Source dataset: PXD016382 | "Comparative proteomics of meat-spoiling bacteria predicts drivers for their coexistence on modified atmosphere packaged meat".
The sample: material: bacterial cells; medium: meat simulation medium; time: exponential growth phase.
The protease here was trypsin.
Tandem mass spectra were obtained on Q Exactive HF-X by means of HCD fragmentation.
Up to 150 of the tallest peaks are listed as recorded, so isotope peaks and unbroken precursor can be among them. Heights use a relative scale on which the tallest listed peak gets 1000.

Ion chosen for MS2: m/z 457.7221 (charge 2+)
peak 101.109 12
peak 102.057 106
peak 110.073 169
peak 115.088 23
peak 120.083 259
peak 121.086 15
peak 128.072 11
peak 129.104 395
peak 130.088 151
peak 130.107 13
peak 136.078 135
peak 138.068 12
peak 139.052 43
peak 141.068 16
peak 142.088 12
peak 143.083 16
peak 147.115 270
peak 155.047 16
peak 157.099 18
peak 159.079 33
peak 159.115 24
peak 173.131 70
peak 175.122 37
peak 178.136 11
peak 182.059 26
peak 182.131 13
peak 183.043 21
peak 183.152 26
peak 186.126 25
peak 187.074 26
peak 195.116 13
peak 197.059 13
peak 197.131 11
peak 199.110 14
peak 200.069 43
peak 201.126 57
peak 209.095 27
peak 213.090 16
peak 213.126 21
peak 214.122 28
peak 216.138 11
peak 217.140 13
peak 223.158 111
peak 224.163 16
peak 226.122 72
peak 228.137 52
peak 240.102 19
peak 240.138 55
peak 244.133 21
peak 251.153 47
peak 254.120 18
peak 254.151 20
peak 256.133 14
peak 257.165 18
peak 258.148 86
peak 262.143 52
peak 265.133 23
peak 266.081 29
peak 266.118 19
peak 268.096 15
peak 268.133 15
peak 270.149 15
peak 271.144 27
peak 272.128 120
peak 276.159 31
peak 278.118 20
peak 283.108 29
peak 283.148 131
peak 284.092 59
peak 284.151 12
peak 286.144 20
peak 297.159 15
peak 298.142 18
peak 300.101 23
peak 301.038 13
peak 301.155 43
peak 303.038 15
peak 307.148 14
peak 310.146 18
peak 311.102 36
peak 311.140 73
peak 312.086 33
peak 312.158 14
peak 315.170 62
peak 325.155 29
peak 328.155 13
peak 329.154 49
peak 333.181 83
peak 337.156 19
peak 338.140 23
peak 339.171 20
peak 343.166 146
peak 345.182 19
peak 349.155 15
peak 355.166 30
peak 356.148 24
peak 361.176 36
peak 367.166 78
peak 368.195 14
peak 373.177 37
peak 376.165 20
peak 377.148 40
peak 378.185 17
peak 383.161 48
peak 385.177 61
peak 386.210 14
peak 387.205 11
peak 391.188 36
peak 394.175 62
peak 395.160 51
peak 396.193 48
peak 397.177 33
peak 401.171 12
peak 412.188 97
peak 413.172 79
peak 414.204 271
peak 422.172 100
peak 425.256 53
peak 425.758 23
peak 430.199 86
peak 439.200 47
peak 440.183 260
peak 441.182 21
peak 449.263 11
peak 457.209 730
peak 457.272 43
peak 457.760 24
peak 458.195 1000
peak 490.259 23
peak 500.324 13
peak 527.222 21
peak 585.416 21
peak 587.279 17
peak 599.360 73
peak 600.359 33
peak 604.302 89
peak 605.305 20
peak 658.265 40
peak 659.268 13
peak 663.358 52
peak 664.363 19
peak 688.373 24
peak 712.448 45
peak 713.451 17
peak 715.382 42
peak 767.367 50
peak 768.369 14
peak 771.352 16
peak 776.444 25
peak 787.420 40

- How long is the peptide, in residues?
  It contains 7 residues.

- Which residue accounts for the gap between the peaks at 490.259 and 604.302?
  Difference 114.043, in line with asparagine (N) (residue mass 114.043).

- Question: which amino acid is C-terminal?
  It is lysine (K).

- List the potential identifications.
  1. FYNVEDK | 99%

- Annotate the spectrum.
  147.115 -> y1, 262.143 -> y2, 391.188 -> y3, 490.259 -> y4, 604.302 -> y5, 767.367 -> y6, 311.140 -> b2, 129.104 -> y1-H2O, 130.088 -> y1-NH3, 244.133 -> y2-H2O, 373.177 -> y3-H2O, 587.279 -> y5-NH3, 283.148 -> a2, 325.155 -> NVE-H2O internal, 343.166 -> NVE internal, 458.195 -> NVED internal, 101.109 -> imm(K), 102.057 -> imm(E), 120.083 -> imm(F), 136.078 -> imm(Y), 121.086 -> imm(F) iso1, 130.107 -> y1-H2O iso1, 284.151 -> a2 iso1, 605.305 -> y5 iso1, 768.369 -> y6 iso1

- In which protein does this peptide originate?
  Probable GTP-binding protein EngB (yihA, A0AB35FYM5, Leuconostoc gelidum), residues 64 to 70; number of other genes with the same peptide: 1.

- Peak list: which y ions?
  y1, y2, y3, y4, y5 and y6.

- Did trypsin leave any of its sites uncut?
  No, none.

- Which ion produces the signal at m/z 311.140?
  It is b2 at m/z 311.140: the first 2 residues (FY), charge 1+.